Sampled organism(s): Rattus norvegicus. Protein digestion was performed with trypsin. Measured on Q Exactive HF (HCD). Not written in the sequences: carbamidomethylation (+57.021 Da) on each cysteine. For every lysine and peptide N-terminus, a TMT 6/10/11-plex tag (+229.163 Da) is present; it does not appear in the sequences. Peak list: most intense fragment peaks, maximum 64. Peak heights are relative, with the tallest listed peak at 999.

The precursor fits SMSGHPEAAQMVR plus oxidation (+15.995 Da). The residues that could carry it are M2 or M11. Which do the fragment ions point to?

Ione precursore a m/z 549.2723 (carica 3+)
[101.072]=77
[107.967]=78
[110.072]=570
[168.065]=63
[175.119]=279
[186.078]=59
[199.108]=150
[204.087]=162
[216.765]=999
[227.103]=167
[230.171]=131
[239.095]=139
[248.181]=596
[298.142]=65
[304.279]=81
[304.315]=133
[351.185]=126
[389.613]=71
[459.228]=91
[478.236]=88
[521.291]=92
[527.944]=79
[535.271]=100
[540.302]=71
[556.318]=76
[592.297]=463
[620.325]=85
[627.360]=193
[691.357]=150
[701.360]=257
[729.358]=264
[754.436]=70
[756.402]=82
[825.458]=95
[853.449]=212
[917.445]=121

M11 accounts for b4 at 592.297, y6 at 691.357 and b5 at 729.358, which M2 cannot do. The modification is assigned to M11: SMSGHPEAAQM(ox)VR.

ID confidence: secure
Annotated peaks: 175.12 (y1); 620.33 (y5); 691.36 (y6); 917.45 (y8); 459.23 (y8++); 535.27 (b3); 592.30 (b4); 729.36 (b5); 478.24 (b7++); 556.32 (y5-CH4SO); 627.36 (y6-CH4SO); 756.40 (y7-CH4SO); 853.45 (y8-CH4SO); 701.36 (a5); 527.94 (precursor-CH4SO+++); 298.14 (int. PEA); 101.07 (Q immonium); 110.07 (H immonium); 230.17 (intact tag)